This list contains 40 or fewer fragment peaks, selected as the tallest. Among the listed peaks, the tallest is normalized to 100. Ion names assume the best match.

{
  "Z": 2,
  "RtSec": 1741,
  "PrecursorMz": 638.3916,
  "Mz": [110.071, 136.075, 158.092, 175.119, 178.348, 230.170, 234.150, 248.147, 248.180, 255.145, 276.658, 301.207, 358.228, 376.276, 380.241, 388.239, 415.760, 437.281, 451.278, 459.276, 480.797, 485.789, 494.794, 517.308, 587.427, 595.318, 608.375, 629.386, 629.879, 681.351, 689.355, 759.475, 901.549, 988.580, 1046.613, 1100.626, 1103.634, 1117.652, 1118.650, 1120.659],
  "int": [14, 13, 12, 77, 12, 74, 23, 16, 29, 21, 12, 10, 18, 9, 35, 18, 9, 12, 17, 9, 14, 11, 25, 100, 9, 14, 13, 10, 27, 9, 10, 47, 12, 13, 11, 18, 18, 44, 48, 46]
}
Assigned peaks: 175.119 = y1, 517.308 = y5, 689.355 = y7, 587.427 = b1, 759.475 = b3, 415.760 = b4++, 901.549 = b5, 451.278 = b5++, 988.580 = b6, 494.794 = b6++, 158.092 = y1-NH3, 485.789 = b6-H2O++, 629.386 = precursor-H2O++, 629.879 = precursor-NH3++, 230.170 = intact tag
Call: [+229.1629]-K[+229.1629]GDAASLR
Match confidence: 0.99
Alternative assignments: none found
Molecular formula: C49[13C]8H100N14[15N]2O16
Calculated mass: 1274.7712 Da
Precursor mass error: -2.0 ppm
Backbone bonds with an ion: 6 of 7
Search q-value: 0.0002
Neutral mass: 1274.769 Da
Residues the ladder does not order: G2-D3

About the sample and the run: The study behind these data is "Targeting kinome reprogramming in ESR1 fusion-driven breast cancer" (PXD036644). Species in the dataset: Homo sapiens and Mus musculus. The sample: material: patient-derived xenograft tumor; clinical group: ER-positive breast cancer; fraction: 04. The sample was digested using trypsin. Spectra from LTQ Orbitrap, fragmentation method HCD.